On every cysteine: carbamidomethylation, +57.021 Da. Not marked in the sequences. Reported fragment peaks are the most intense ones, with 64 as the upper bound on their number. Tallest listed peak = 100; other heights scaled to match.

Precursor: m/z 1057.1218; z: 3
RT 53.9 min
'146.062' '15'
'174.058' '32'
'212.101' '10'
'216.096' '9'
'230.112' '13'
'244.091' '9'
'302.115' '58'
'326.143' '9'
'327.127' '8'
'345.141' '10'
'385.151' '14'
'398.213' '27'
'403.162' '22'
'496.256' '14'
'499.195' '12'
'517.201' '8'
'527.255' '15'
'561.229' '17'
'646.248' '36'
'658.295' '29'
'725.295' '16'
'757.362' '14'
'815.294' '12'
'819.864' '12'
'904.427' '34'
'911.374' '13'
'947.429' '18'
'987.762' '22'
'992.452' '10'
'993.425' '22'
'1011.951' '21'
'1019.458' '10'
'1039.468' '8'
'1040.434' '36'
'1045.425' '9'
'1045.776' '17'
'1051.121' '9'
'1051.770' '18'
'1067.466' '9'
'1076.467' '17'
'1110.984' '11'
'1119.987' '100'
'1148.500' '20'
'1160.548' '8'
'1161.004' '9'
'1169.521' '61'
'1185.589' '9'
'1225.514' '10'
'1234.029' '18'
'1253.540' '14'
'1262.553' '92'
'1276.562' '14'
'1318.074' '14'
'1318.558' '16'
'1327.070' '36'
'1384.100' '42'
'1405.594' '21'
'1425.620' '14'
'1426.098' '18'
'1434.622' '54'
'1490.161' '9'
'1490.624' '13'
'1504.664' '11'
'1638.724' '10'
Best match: (ac)-MQTNEGEVSEESSSKVEQEDFVMEGHGK
Confidence: 0.99
PTMs: acetylation on the N-terminus
Chemical formula: C129H201N35O54S2
Calculated monoisotopic mass: 3168.3500 Da
Error: -2.0 ppm
Intensity explained: 78%
Bond coverage: 21 of 27
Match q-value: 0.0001
Taxon: Homo sapiens
Neutral mass: 3168.344 Da
Order not shown by the fragments: S12-K15, G25-K28
Peaks accounted for:
ion	m/z
a1	146.062
b1	174.058
internal-QT-H2O	212.101
internal-TN	216.096
internal-QT	230.112
internal-NE	244.091
b2	302.115
internal-TNE-H2O	327.127
internal-TNE	345.141
b3-H2O	385.151
y4	398.213
b3	403.162
b4-H2O	499.195
b4	517.201
y5	527.255
b5	646.248
y6	658.295
y7	757.362
y8	904.427
y17 2+	947.429
y18 2+	1011.951
y9	1019.458
parent-H2O 3+	1051.121
y19-H2O 2+	1067.466
y19 2+	1076.467
y20-H2O 2+	1110.984
y20 2+	1119.987
y10	1148.500
y21-NH3 2+	1161.004
y21 2+	1169.521
y22-NH3 2+	1225.514
y22 2+	1234.029
y23-H2O 2+	1253.540
y23 2+	1262.553
y11	1276.562
y24-H2O 2+	1318.074
y24-NH3 2+	1318.558
y24 2+	1327.070
y25 2+	1384.100
y12	1405.594
y26-H2O 2+	1425.620
y26-NH3 2+	1426.098
y26 2+	1434.622
y13	1504.664

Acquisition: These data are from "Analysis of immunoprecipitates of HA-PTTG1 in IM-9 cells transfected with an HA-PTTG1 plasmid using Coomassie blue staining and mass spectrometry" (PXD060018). Sampled organism(s): Homo sapiens. Conditions of this sample: strain: IM-9; material: cells; genotype: overexpression of HA-PTTG1; treatment: anti-HA immunoprecipitation (bait HA-PTTG1); extract: anti-HA agarose immunoprecipitate, SDS-PAGE gel bands. The peptides come from proteins digested with trypsin. Instrument and fragmentation method: LTQ Orbitrap, HCD.